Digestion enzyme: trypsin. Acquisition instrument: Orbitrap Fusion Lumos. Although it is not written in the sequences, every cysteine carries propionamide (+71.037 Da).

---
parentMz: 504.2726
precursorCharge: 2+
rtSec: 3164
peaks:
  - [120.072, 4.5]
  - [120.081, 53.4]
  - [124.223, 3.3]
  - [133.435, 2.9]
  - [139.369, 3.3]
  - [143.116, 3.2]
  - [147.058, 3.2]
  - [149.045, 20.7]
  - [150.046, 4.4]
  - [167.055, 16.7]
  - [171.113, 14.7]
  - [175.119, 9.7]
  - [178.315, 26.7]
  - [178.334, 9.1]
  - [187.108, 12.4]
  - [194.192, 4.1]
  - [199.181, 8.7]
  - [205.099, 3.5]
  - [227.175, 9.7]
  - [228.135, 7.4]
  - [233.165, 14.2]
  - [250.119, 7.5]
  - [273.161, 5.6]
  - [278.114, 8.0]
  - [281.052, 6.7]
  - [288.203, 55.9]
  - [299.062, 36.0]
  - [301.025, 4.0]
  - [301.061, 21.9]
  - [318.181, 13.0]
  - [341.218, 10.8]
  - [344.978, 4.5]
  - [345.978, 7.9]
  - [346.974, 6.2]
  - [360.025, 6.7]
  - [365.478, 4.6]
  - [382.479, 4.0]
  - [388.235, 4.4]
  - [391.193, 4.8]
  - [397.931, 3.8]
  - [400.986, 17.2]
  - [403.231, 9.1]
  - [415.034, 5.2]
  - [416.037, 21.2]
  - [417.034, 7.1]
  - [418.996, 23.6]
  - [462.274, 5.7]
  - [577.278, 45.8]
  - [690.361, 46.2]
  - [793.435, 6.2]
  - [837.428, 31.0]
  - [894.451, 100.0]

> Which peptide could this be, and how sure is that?
IGFLCDIR (confident, 99%)

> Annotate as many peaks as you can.
175.119 -> y_1, 288.203 -> y_2, 403.231 -> y_3, 577.278 -> y_4, 690.361 -> y_5, 837.428 -> y_6, 894.451 -> y_7, 171.113 -> b_2, 318.181 -> b_3, 143.116 -> a_2, 205.099 -> int. GF, 120.081 -> imm. F